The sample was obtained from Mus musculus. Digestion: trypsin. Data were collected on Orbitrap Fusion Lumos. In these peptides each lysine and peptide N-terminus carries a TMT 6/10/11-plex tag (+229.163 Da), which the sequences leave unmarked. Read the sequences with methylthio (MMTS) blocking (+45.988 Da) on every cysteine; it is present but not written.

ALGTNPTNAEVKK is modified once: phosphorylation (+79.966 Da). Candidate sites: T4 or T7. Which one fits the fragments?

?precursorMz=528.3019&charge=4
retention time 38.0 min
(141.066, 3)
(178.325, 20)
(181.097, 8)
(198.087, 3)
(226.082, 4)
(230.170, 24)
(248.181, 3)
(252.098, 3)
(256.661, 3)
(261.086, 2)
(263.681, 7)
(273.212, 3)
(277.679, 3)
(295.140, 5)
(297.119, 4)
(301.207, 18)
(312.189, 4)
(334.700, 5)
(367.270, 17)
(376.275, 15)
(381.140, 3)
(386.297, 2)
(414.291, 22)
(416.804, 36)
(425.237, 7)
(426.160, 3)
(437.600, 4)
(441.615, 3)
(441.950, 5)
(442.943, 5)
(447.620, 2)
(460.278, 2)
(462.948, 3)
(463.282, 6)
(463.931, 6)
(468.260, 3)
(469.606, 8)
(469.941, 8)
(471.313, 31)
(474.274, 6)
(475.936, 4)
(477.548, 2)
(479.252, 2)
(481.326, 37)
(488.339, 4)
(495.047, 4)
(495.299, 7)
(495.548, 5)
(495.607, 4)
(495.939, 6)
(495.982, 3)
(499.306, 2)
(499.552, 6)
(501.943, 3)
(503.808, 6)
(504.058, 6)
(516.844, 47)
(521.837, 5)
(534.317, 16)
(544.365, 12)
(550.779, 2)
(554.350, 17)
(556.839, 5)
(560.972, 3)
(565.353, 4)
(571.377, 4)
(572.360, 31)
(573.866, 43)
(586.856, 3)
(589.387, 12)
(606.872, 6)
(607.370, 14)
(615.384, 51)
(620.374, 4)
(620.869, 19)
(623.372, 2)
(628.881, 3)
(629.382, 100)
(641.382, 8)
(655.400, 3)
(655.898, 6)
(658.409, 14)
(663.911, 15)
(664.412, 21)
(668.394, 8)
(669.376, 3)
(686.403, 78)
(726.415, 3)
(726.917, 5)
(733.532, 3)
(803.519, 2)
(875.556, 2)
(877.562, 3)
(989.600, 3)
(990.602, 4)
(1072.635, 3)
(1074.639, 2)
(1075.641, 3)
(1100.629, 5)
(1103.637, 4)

The location is T7: ALGTNPT[Phospho]NAEVKK. Take b4 at 572.360 and b5 at 686.403: this evidence fits T7 and not T4.

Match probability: 99%
Ion assignments:
ion	m/z
b5	686.403
y7-98^2	615.384
y5^2	516.844
y6^2	573.866
y4^2	481.326
y3^2	416.804
b4	572.360
b3	471.313
intact tag	230.170
b2	414.291
y8-98^2 isotope	664.412
b1	301.207
b4-18	554.350
y2^2	367.270
y1	376.275
y8-98^2	663.911
a5	658.409
a4	544.365
b5-18	668.394
precursor-98^4 isotope	504.058
precursor-98^4	503.808
y6-17^2	565.353
y2	733.532
b5-17	669.376
a1	273.212
a2	386.297